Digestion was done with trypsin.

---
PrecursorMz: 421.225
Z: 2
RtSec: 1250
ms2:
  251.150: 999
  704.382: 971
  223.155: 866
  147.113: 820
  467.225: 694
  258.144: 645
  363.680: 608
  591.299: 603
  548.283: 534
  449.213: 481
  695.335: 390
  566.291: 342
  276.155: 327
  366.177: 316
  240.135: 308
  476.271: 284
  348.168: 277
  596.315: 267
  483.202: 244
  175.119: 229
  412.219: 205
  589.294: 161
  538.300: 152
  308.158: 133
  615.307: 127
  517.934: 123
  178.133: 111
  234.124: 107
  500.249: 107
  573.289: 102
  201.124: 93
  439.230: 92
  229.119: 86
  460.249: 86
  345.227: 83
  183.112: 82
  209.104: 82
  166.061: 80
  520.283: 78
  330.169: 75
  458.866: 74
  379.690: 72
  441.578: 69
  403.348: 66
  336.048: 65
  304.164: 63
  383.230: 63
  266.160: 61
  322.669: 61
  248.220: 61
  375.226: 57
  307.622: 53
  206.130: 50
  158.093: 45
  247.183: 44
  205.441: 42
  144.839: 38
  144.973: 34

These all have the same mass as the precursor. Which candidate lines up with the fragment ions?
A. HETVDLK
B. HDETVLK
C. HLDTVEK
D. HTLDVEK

(C)
Matches (b and y ions) = 6 for A, 4 for B, 12 for C and 8 for D.

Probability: 0.99
Fragment matches: {"y_1": 147.11, "int TV-H2O": 183.11, "int TV": 201.12, "a_2": 223.16, "int LD": 229.12, "b_2": 251.15, "y_2-H2O": 258.14, "y_2": 276.16, "b_6 2+": 348.17, "b_3": 366.18, "y_3": 375.23, "precursor-H2O 2+": 412.22, "a_4": 439.23, "b_4-H2O": 449.21, "b_4": 467.23, "y_4": 476.27, "a_5": 538.30, "b_5-H2O": 548.28, "b_5": 566.29, "y_5-H2O": 573.29, "y_5": 591.30, "b_6": 695.34, "y_6": 704.38}